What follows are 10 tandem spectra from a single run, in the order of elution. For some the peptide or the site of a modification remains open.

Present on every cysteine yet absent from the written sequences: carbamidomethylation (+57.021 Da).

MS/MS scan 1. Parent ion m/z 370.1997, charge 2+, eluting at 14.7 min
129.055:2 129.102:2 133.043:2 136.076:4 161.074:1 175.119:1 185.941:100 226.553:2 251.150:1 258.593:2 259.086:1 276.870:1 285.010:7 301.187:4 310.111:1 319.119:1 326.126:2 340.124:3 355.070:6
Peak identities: none
Peptide call: not identified

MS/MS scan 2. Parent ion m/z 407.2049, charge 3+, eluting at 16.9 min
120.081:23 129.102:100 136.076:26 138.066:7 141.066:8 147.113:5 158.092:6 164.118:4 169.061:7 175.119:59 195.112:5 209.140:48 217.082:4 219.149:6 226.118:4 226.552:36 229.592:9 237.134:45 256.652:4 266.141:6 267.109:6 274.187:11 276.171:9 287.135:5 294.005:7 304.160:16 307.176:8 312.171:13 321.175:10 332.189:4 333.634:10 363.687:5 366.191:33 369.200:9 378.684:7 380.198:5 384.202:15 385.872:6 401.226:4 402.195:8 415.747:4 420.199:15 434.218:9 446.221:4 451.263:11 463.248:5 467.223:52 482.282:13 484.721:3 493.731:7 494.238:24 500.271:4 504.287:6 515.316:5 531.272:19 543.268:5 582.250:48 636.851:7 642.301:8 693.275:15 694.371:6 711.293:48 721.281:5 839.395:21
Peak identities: 158.092 y1-NH3+ | 175.119 y1+ | 267.109 b2+ | 363.687 y6++ | 369.200 y3+ | 380.198 b3+ | 385.872 parent-CH4SO+++ | 482.282 y4+ | 494.238 b4+
Peptide call: HELNPM(ox)LGHR
P(correct): 70%

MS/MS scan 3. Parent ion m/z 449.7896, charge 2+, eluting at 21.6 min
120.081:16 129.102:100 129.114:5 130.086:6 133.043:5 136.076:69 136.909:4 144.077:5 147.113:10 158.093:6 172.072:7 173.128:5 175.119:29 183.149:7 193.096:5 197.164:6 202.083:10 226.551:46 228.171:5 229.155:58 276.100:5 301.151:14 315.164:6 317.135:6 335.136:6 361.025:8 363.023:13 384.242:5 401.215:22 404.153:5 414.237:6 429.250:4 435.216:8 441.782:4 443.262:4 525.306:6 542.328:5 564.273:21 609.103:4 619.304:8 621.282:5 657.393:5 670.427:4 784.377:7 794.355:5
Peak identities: 229.155 y2+ | 384.242 b7++ | 443.262 b4+ | 525.306 b5-NH3+ | 542.328 b5+ | 657.393 y6+ | 670.427 b6+
Peptide call: KLSNVKPL
P(correct): 80%

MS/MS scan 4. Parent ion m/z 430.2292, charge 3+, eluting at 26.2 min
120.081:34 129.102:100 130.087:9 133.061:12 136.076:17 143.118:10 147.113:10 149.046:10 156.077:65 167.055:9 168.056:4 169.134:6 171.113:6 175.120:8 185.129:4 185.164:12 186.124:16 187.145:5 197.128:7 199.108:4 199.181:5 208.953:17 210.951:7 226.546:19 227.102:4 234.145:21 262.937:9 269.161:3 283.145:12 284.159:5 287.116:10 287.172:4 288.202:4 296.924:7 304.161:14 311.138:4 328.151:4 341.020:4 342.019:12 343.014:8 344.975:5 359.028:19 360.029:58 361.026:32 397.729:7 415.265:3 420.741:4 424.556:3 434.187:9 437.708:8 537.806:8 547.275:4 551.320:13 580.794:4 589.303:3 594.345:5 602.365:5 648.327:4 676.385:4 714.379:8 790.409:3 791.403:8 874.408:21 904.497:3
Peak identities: 120.081 imm(F) | 156.077 y1+ | 269.161 b3-H2O+ | 287.116 y2+ | 287.172 b3+ | 328.151 int(PET) | 415.265 b4+ | 424.556 parent-NH3+++ | 434.187 y3+ | 437.708 y7++ | 547.275 y4+ | 580.794 y10++ | 648.327 y5+ | 874.408 y7+
Peptide call: KTGKPETIFMH
P(correct): 99%
Peptide ends: one end was not made by the enzyme

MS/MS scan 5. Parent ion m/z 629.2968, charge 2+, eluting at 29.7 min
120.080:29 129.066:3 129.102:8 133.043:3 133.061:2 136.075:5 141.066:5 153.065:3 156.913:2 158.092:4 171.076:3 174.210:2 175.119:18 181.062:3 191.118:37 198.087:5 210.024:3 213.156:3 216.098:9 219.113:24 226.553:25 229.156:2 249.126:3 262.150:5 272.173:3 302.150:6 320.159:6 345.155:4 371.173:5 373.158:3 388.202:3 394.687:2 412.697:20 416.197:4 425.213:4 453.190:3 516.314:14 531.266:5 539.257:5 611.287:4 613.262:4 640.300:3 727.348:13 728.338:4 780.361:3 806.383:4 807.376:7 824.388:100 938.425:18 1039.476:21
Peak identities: 120.080 imm(F) | 136.075 imm(Y) | 158.092 y1-NH3+ | 175.119 y1+ | 191.118 a2+ | 198.087 int(TN-H2O) | 216.098 int(TN) | 219.113 b2+ | 302.150 b3-H2O+ | 320.159 b3+ | 412.697 y7++ | 416.197 b4-H2O+ | 425.213 y3+ | 539.257 y4+ | 640.300 y5+ | 727.348 y6+ | 806.383 y7-H2O+ | 824.388 y7+ | 938.425 y8+ | 1039.476 y9+
Peptide call: AFTNPSTNSYR
P(correct): 99%
Peptide ends: one end was not made by the enzyme

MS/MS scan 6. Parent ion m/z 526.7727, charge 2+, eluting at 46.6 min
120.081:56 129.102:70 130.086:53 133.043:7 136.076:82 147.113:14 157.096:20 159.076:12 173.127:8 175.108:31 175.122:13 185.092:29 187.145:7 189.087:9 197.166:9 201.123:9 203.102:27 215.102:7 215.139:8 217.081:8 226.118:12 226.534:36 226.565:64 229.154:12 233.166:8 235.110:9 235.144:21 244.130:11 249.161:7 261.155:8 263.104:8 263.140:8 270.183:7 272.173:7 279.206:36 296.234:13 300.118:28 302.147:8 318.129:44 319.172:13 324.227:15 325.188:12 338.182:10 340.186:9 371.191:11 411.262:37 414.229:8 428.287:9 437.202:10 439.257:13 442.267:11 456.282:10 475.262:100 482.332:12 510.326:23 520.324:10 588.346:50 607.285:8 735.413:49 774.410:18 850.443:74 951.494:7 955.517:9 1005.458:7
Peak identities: 120.081 imm(F) | 175.108 a2+ | 175.122 y1+ | 185.092 b2-H2O+ | 203.102 b2+ | 226.118 int(GVS-H2O) | 244.130 int(GVS) | 270.183 int(IGV) | 300.118 b3-H2O+ | 302.147 y3-NH3+ | 318.129 b3+ | 319.172 y3+ | 475.262 y5+ | 588.346 y6+ | 735.413 y7+ | 850.443 y8+ | 951.494 y9+
Peptide call: TTDFIGVSGR
P(correct): 99%
Peptide ends: one end was not made by the enzyme

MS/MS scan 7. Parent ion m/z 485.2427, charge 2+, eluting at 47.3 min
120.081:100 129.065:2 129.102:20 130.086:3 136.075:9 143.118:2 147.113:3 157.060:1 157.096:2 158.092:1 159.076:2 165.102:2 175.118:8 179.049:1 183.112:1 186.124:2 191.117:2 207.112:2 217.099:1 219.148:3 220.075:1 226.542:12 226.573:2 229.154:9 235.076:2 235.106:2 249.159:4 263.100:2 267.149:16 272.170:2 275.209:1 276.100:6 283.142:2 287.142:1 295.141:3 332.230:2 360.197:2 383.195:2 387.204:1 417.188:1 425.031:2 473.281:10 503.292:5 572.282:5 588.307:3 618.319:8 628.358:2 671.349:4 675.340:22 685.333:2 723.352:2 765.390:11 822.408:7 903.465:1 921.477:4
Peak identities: 120.081 imm(F) | 158.092 y1-NH3+ | 175.118 y1+ | 207.112 int(FS-CO) | 235.106 int(FS) | 267.149 a2+ | 295.141 b2+ | 360.197 y3+ | 473.281 y4+ | 588.307 y5+ | 675.340 y6+ | 822.408 y7+
Peptide call: FFSDINAR
P(correct): 99%
Peptide ends: one end was not made by the enzyme

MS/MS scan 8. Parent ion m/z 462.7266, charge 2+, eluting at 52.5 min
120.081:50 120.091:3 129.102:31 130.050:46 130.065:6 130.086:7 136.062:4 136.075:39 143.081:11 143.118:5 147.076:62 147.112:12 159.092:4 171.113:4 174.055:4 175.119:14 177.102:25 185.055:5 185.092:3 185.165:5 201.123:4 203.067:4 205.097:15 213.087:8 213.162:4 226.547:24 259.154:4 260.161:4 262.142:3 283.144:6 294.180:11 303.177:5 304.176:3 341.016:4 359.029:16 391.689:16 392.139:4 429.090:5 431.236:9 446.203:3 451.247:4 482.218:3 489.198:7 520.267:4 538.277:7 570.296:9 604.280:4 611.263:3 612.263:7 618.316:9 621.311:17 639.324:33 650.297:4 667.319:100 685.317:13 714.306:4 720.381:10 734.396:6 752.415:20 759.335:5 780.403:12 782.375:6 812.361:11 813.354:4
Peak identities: 120.081 imm(F) | 129.102 y1-H2O+ | 130.086 y1-NH3+ | 143.081 b2+ | 147.112 y1+ | 294.180 y2+ | 391.689 y6++ | 489.198 int(PDFE) | 570.296 y4+ | 685.317 y5+ | 782.375 y6+
Peptide call: AAPDFEFK
P(correct): 70%

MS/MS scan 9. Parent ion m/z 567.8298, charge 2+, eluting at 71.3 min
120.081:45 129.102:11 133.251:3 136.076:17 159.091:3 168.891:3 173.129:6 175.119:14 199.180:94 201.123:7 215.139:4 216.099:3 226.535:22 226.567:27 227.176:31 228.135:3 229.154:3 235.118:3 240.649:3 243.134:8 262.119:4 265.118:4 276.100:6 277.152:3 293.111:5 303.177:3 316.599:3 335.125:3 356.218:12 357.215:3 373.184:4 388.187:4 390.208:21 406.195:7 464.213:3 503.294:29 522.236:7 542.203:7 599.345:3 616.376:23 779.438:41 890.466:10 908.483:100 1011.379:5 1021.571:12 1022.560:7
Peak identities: 136.076 imm(Y) | 173.129 int(LS-CO) | 175.119 y1+ | 199.180 a2+ | 201.123 int(LS) | 215.139 int(IE-CO) | 216.099 int(SQ) | 227.176 b2+ | 243.134 int(IE) | 265.118 int(EY-CO) | 277.152 int(YL) | 293.111 int(EY) | 303.177 y2+ | 356.218 b3+ | 373.184 y3-NH3+ | 388.187 int(IEY-H2O) | 390.208 y3+ | 406.195 int(IEY) | 503.294 y4+ | 599.345 y5-NH3+ | 616.376 y5+ | 779.438 y6+ | 890.466 y7-H2O+ | 908.483 y7+ | 1021.571 y8+
Peptide call: LIEYLLSQR
P(correct): 99%
Peptide ends: one end was not made by the enzyme

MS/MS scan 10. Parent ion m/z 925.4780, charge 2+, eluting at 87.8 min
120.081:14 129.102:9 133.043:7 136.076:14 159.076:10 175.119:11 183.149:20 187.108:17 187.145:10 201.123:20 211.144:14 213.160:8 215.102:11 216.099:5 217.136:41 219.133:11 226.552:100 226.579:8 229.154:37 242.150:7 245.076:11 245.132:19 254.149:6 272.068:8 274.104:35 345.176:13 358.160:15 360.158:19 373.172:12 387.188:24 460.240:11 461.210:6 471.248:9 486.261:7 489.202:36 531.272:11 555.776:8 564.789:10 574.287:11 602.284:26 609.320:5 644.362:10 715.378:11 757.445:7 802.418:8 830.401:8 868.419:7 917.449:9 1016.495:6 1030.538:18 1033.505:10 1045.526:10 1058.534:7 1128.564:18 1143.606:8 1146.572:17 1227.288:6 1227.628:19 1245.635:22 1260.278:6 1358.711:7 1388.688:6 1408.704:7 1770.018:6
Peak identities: 201.123 y2-H2O+ | 217.136 a2+ | 219.133 y2+ | 245.132 b2+ | 274.104 int(SAD) | 358.160 int(LDE) | 360.158 b3+ | 373.172 int(SADV) | 387.188 y4-H2O+ | 461.210 a4+ | 471.248 int(LDEI) | 489.202 b4+ | 564.789 b10-H2O++ | 574.287 a5+ | 602.284 b5+ | 715.378 b6+ | 830.401 b7+ | 1045.526 b9+ | 1128.564 b10-H2O+ | 1146.572 b10+ | 1227.628 b11-H2O+ | 1245.635 b11+ | 1358.711 b12+
Peptide call: MLDEIIDKSTVLSADVT
P(correct): 99%
Peptide ends: one end was not made by the enzyme

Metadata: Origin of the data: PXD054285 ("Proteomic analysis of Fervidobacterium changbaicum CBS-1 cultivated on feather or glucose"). This sample is of Fervidobacterium changbaicum origin. Comparative shotgun proteomics of the thermophilic bacterium Fervidobacterium changbaicum CBS-1 grown anaerobically on chicken feather or glucose as sole carbon source. Cellular proteome and exoproteome were analysed to find enzymes involved in feather keratin degradation. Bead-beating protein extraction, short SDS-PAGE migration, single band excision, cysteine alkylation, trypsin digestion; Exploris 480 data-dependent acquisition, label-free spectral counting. Protein cleavage by trypsin. The measurements were made on Orbitrap Exploris 480.